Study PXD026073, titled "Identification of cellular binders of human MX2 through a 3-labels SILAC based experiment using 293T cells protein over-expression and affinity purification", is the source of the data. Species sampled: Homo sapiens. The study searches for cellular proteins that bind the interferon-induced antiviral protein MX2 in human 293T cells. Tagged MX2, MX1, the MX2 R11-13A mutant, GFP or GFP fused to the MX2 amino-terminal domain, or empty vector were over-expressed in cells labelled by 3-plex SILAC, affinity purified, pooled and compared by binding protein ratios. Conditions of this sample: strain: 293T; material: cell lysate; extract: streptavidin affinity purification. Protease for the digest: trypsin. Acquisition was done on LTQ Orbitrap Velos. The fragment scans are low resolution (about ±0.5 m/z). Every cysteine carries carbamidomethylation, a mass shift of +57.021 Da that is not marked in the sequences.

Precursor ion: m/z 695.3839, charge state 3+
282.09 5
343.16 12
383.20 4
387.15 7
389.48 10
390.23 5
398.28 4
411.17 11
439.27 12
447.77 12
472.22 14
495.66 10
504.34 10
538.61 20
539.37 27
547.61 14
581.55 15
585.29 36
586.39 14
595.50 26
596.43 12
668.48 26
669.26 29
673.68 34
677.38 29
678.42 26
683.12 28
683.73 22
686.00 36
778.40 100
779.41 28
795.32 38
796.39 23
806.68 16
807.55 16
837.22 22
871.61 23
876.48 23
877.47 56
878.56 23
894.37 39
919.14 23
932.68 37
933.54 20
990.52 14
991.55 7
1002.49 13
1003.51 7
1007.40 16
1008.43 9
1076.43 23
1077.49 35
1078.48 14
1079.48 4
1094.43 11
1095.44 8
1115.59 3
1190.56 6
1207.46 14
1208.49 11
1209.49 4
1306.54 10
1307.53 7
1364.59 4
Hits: {"R(+10)DEPTGEVLSLVGK(+8)LEGTR(+10)": "confident"}
Mods: a heavy SILAC label on R1, a heavy SILAC label on K14 and a heavy SILAC label on R19
Formula: C69[13C]18H150N16[15N]10O31
Theoretical neutral mass: 2083.1268 Da
Precursor error: +1.5 ppm
Matched intensity: 55%
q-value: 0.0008
Protein match: U5 small nuclear ribonucleoprotein 200 kDa helicase (SNRNP200, O75643)
Location: 33-51
Organism: Homo sapiens
Precursor neutral mass: 2083.130 Da
Peaks accounted for:
343.16	y3 +GTR(+10)
472.22	y4 +E
585.29	y5 +L
778.40	y7 +GK(+8)
877.47	y8 +V
439.27	y8++
990.52	y9 +L
1077.49	y10 +S
282.09	b2 +R(+10)D
411.17	b3 +E
795.32	b7
398.28	b7++
894.37	b8 +V
447.77	b8++
1007.40	b9 +L
504.34	b9++
1094.43	b10 +S
547.61	b10++
1207.46	b11 +L
1306.54	b12 +V
871.61	b16++
581.55	b16+++
1076.43	b10-H2O
383.20	a3
586.39	y5 isotope
779.41	y7 isotope
796.39	b7 isotope
878.56	y8 isotope
991.55	y9 isotope
1008.43	b9 isotope
1078.48	y10 isotope
1095.44	b10 isotope
1208.49	b11 isotope
1307.53	b12 isotope